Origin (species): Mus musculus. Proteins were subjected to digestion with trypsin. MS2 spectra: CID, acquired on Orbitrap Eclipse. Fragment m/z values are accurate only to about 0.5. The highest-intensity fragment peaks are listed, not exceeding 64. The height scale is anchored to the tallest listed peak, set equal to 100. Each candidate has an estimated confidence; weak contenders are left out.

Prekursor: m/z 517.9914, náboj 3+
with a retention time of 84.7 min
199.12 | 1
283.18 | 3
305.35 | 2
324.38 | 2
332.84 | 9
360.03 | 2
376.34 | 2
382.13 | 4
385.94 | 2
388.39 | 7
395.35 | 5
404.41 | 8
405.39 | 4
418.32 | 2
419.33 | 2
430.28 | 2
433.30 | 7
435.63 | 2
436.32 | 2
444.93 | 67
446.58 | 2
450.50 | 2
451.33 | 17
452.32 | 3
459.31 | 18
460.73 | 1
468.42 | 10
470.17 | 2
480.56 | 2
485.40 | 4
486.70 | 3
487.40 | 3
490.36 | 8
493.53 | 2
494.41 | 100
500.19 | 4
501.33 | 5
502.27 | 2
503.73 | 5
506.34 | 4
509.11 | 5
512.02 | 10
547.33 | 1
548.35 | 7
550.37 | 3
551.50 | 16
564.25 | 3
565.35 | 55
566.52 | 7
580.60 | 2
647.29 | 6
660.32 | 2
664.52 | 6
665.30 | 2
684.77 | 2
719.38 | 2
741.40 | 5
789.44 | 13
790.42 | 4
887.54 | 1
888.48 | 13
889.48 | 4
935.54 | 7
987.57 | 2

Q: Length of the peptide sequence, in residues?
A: It contains 8 residues.

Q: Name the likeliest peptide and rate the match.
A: (+304.21)-ELLEVVNK(+304.21)
Match probability: 0.99

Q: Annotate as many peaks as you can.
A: 283.18 y2^2+ | 332.84 y3^2+ | 395.35 b4^2+ | 433.30 y1-H2O | 444.93 b5^2+ | 451.33 y1 | 452.32 y1 13C | 494.41 b6^2+ | 512.02 precursor-H2O^3+ | 548.35 y2-NH3 | 551.50 b7^2+ | 565.35 y2 | 566.52 y2 13C | 664.52 y3 | 789.44 b4 | 790.42 b4 13C | 888.48 b5 | 889.48 b5 13C | 987.57 b6

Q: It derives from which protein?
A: S-adenosylmethionine synthase isoform type-1 (Mat1a, Q91X83), residues 345 to 352.

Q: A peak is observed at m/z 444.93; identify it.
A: m/z 444.93: b5^2+, the first 5 residues (ELLEV), charge 2+.

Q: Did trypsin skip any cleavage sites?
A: It has none.